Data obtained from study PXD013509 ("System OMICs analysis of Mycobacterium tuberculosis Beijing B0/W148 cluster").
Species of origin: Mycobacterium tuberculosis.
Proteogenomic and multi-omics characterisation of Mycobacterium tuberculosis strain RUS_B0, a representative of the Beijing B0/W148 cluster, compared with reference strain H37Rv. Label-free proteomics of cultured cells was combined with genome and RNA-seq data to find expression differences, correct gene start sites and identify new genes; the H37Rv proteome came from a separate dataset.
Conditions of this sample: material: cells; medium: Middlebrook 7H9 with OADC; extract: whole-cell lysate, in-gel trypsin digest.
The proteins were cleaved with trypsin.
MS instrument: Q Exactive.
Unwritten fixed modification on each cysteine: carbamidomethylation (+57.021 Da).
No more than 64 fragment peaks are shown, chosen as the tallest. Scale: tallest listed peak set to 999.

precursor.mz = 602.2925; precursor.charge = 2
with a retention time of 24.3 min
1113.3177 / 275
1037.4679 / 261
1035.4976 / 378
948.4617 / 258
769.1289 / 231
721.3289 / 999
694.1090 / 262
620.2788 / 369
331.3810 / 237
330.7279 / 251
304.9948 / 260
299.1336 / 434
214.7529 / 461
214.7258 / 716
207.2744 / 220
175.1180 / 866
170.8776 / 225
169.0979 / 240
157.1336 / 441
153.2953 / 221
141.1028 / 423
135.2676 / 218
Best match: APSNLTGICDR
Estimated probability: 99%
Next best: nothing close
Modified residues: only the fixed ones
Chemical formula: C48H82N16O18S
Calculated monoisotopic mass: 1202.5714 Da
Mass error: -0.8 ppm
Intensity explained: 48%
Cleavages seen: 5 of 10
Protein match: Probable monoacyl phosphatidylinositol tetramannoside-binding protein LpqW (lpqW, P9WGU7)
Species: Mycobacterium tuberculosis
Order not shown by the fragments: A1-P2, N4-L5, G7-D10
Annotation:
m/z 141.10: a2
m/z 169.10: b2
m/z 175.12: y1
m/z 299.13: int(PSN)
m/z 620.28: y5
m/z 721.33: y6
m/z 948.46: y8
m/z 1035.50: y9